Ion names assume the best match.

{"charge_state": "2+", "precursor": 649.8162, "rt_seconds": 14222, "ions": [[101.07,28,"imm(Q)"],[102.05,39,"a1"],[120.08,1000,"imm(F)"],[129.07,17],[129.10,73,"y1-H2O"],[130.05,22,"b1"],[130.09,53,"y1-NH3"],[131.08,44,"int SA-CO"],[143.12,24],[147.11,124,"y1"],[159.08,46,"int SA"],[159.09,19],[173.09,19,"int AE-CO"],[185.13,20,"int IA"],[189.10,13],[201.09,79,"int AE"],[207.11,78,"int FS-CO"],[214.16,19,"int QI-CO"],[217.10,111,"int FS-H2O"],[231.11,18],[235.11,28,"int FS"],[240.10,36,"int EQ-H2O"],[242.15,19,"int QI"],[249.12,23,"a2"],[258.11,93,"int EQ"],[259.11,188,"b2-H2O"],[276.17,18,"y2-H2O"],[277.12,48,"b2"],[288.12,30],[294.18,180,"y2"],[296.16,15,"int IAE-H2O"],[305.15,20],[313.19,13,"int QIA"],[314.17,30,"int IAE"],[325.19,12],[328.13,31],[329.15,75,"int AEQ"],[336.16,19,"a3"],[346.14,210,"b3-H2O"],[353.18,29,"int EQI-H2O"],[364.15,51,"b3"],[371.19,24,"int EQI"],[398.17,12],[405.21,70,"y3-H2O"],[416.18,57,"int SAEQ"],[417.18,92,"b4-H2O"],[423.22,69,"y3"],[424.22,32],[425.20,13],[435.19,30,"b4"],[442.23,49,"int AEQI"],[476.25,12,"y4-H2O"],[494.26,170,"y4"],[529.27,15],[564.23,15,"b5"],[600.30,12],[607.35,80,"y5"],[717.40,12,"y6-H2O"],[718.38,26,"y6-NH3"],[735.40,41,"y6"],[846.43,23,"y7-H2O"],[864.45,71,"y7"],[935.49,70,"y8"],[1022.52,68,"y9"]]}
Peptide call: [+42.0106]-SFSAEQIAEFK [0.99]
Modified residues: acetylation on the N-terminus; Theoretical neutral mass: 1297.6190 Da; Precursor error: -0.9 ppm; Bond coverage: 10 of 10; Measured neutral mass: 1297.618 Da

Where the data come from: Conditions of this sample: organism: human gut metagenome; material: feces; clinical group: healthy. Digestion protease: trypsin. Setup: orbitrap, HCD.